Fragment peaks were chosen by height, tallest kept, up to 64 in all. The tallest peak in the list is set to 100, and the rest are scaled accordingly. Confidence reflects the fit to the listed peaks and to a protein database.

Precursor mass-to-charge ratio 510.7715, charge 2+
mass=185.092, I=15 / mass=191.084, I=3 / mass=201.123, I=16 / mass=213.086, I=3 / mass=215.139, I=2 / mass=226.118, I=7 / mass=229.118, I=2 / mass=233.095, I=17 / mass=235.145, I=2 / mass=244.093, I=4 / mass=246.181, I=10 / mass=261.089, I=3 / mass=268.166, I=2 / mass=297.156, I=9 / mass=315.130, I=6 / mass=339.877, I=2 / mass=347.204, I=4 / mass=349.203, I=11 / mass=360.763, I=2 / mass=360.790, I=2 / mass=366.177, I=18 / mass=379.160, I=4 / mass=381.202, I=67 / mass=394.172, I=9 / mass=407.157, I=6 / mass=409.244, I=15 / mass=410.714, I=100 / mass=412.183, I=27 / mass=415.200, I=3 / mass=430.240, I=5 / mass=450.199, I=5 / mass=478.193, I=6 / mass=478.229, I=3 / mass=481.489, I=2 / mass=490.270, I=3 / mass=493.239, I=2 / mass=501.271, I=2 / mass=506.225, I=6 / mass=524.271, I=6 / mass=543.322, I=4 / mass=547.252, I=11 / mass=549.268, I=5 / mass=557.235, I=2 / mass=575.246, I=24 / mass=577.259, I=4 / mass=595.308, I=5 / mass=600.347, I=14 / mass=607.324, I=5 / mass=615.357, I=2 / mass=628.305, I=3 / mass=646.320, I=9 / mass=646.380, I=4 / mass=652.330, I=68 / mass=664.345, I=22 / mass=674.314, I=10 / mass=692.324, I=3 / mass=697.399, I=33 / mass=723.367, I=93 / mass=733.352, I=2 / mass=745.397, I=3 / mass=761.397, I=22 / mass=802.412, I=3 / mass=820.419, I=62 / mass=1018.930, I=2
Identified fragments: 246.18 is y2 +VK | 409.24 is y3 +Y | 524.27 is y4 +D | 595.31 is y5 +A | 652.33 is y6 +G | 723.37 is y7 +A | 820.42 is y8 +P | 410.71 is y8(2+) | 201.12 is b2 +SI | 802.41 is y8-H2O | 226.12 is int. PAG | 244.09 is int. GAD | 297.16 is int. PAGA | 315.13 is int. AGAD | 407.16 is int. GADY | 412.18 is int. PAGAD | 575.25 is int. PAGADY
Top candidate: SIPAGADYVK
P(correct): 0.99
Alternative assignments: none
Chemical formula: C46H73N11O15
Monoisotopic mass: 1019.5288 Da
Mass error: -0.3 ppm
Bond coverage: 7 of 9
Order not shown by the fragments: S1-I2, V9-K10
Likely interfering peptide: EMPGLM[Oxidation]ATR [z=2] - 261.09 is b2 | 347.20 is y3 | 607.32 is y5 | 664.35 is y6 | 761.40 is y7

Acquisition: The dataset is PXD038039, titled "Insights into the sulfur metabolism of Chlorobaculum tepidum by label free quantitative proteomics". Species: Chlorobaculum tepidum TLS. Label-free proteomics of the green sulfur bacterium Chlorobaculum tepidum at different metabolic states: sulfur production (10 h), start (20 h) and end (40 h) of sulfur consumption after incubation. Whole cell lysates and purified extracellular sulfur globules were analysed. Cleaved with trypsin. Fragmented by HCD.